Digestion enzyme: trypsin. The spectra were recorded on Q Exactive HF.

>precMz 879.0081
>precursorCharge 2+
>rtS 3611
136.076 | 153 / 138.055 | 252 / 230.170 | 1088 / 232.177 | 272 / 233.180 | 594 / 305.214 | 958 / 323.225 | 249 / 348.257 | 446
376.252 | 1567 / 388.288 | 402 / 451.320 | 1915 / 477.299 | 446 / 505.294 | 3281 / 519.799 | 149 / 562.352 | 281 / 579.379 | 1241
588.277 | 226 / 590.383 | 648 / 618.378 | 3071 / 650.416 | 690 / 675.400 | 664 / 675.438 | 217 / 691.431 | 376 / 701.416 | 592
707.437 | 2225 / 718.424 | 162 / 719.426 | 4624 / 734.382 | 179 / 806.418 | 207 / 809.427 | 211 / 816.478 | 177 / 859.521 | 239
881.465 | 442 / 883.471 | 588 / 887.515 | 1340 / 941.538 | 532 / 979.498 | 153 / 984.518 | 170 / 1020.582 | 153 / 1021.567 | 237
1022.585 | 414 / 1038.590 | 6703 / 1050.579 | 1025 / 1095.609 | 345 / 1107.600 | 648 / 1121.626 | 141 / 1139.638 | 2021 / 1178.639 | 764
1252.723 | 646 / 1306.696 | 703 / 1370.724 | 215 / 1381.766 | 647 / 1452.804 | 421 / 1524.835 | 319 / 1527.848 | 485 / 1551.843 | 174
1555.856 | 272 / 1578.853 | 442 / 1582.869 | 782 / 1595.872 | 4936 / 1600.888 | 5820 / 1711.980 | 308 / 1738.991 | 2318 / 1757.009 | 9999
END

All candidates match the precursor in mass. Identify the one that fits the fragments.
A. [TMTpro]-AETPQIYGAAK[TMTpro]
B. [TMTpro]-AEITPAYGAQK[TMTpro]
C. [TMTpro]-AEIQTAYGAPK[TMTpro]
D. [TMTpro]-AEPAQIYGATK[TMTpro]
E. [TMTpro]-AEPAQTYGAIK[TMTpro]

Option B, [TMTpro]-AEITPAYGAQK[TMTpro]. Counting the matched b and y ions gives 8 for A, 20 for B, 8 for C, 6 for D and 6 for E.

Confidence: 99%
Annotation: 451.32 is y1, 579.38 is y2, 650.42 is y3, 707.44 is y4, 941.54 is y6, 1038.59 is y7, 519.80 is y7++, 1139.64 is y8, 1252.72 is y9, 1381.77 is y10, 376.25 is b1, 505.29 is b2, 618.38 is b3, 719.43 is b4, 816.48 is b5, 887.52 is b6, 1050.58 is b7, 1107.60 is b8, 1178.64 is b9, 1306.70 is b10, 562.35 is y2-NH3, 1021.57 is y7-NH3, 1121.63 is y8-H2O, 701.42 is b4-H2O, 348.26 is a1, 477.30 is a2, 590.38 is a3, 691.43 is a4, 859.52 is a6, 1022.59 is a7, 1757.01 is parent, 588.28 is int(PAYGAQ), 136.08 is imm Y, 305.21 is intact tag